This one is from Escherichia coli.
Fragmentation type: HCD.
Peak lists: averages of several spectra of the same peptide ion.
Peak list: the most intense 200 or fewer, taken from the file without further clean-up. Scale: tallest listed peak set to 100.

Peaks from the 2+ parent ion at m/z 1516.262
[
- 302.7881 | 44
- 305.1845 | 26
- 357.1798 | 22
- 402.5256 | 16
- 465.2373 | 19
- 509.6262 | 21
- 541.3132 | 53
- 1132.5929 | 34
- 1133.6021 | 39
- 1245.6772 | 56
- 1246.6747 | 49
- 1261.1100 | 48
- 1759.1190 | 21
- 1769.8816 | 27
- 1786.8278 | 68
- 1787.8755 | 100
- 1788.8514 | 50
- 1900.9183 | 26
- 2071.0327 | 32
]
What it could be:
#1 VKNELSQYGILPEEWGGESQFVHVSAK (low, 60%)
What each peak is: y3 at 305.1845 | y5 at 541.3132 | y16 at 1786.8278 | b10 at 1132.5929 | b11 at 1245.6772 | b17 at 1900.9183 | b15-NH3 at 1769.8816 | NEL internal at 357.1798 | b10 M+1 at 1133.6021 | b11 M+1 at 1246.6747